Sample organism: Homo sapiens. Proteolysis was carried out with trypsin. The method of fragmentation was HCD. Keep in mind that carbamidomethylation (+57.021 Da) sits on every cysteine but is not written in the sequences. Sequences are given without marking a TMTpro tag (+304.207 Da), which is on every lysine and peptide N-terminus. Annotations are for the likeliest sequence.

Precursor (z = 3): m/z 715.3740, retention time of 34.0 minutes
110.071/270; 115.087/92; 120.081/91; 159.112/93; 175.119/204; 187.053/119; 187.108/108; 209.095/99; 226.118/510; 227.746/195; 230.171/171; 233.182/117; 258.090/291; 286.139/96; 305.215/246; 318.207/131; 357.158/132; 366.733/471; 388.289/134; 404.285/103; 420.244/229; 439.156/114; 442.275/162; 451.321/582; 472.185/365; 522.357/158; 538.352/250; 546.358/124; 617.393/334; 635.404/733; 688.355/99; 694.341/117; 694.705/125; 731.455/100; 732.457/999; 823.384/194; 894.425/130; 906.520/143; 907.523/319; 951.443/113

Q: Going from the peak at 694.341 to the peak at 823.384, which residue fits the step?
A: The residue matching the gap of 129.043 is glutamate (E), residue mass 129.043.

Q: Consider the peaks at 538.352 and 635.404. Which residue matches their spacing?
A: Taking the difference yields 97.052, in agreement with proline (P), residue mass 97.053.

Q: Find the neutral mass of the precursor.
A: Take the m/z, subtract 1.00728, multiply what remains by 3, and you get 2143.100 Da.

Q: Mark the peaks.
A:
305.215	whole tag
318.207	y3 2+
451.321	y1
538.352	y2
617.393	y3-H2O
635.404	y3
694.341	b3
823.384	b4
894.425	b5
951.443	b6

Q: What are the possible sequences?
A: MEEEAGQTSIEPSK
Estimated confidence: near certain, 99%
Other candidates: nothing close

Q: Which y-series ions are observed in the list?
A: y1, y2 and y3.

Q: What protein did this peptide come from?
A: Protein zer-1 homolog (ZER1, Q7Z7L7), residues 300 to 313.

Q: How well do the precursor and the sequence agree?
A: We calculate m/z 715.3727, so the error is +1.8 ppm.